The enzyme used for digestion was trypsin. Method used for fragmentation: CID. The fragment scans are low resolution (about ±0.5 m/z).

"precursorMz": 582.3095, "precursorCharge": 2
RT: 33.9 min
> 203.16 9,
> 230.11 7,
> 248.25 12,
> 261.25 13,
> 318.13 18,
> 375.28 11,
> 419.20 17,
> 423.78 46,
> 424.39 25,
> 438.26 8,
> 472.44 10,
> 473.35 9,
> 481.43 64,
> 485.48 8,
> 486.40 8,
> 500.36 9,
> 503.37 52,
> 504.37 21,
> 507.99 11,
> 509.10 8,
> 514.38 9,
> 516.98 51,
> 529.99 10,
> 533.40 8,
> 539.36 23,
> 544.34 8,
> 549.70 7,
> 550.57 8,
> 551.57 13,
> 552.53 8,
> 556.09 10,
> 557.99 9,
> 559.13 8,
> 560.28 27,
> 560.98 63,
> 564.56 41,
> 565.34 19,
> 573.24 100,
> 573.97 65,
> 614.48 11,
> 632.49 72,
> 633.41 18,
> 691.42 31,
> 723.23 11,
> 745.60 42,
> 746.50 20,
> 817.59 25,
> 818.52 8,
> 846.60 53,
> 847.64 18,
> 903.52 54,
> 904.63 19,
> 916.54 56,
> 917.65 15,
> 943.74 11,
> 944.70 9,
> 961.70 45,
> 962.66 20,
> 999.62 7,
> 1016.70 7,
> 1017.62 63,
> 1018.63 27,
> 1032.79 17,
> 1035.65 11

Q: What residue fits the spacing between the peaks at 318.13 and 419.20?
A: Taking the difference yields 101.07, in agreement with threonine (T), residue mass 101.05.

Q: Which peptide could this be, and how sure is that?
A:
* MADTLERVTK [0.99]

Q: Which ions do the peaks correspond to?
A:
248.25 → y(2)
503.37 → y(4)
632.49 → y(5)
745.60 → y(6)
846.60 → y(7)
423.78 → y(7)(2+)
961.70 → y(8)
481.43 → y(8)(2+)
1032.79 → y(9)
516.98 → y(9)(2+)
203.16 → b(2)
318.13 → b(3)
419.20 → b(4)
817.59 → b(7)
916.54 → b(8)
1017.62 → b(9)
230.11 → y(2)-H2O
485.48 → y(4)-H2O
486.40 → y(4)-NH3
614.48 → y(5)-H2O
514.38 → b(5)-H2O
999.62 → b(9)-H2O
573.24 → prec-H2O(2+)
504.37 → y(4) iso1
633.41 → y(5) iso1
746.50 → y(6) iso1
818.52 → b(7) iso1
847.64 → y(7) iso1
917.65 → b(8) iso1
962.66 → y(8) iso1
1018.63 → b(9) iso1

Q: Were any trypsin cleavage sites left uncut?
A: Total missed: 1 (after R7).

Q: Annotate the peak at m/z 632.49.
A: Identity of m/z 632.49: y(5) - the last 5 residues (ERVTK), charge 1+.

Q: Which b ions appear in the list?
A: b2, b3, b4, b7, b8 and b9.